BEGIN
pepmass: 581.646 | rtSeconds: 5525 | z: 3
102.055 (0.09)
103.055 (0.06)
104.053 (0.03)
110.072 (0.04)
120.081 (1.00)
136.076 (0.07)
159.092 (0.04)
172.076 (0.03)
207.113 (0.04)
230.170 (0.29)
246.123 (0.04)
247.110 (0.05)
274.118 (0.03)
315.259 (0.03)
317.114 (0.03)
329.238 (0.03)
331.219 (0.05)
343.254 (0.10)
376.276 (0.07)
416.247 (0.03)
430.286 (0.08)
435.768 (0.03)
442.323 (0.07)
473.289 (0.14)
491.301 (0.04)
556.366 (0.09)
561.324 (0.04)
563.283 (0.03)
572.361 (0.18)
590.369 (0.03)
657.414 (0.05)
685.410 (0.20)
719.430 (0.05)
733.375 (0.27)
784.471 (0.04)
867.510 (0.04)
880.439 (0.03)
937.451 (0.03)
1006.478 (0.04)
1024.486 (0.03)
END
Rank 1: not identified

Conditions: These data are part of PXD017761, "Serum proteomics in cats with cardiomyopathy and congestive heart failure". Sample source (organism): Felis catus. Sample conditions: material: serum. Enzyme: trypsin. Tandem mass spectra were obtained on Q Exactive.